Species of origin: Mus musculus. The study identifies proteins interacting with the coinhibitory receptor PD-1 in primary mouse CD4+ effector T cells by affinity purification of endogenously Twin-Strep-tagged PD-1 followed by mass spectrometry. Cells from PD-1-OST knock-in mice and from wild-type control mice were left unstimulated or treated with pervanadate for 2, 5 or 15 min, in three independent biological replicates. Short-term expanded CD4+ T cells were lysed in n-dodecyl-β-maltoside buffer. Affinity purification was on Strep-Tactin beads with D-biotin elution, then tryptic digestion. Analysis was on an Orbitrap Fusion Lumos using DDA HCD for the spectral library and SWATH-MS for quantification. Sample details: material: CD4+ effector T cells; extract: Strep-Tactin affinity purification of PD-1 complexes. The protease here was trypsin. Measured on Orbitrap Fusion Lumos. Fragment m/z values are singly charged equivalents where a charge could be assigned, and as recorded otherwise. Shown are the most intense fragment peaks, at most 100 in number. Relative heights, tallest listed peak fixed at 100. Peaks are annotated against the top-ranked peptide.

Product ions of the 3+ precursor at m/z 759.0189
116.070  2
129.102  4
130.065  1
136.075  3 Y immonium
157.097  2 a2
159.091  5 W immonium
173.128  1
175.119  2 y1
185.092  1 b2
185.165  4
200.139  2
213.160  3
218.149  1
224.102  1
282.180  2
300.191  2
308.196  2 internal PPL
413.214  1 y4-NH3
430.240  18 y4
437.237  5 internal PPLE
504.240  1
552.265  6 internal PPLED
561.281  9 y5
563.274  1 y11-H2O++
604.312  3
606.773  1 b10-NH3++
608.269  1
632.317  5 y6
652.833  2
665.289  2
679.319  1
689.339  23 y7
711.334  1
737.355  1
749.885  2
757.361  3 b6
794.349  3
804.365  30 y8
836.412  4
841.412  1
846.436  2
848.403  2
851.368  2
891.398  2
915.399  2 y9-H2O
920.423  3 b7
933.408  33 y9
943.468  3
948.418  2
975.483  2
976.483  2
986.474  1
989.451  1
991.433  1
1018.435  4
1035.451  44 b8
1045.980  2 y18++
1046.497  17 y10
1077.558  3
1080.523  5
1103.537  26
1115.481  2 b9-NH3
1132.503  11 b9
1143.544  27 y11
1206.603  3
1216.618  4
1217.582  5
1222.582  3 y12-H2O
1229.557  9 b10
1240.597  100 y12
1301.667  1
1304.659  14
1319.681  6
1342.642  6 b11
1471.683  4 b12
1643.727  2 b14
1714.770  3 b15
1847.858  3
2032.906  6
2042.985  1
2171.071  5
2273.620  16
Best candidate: SPWSNK(+57.02)YDPPLEDGAMPSAR - toss-up or (+57.02)-SPWSNKYDPPLEDGAMPSAR - long shot
The doubt is over which residue is modified.
Neutral mass: 2274.035 Da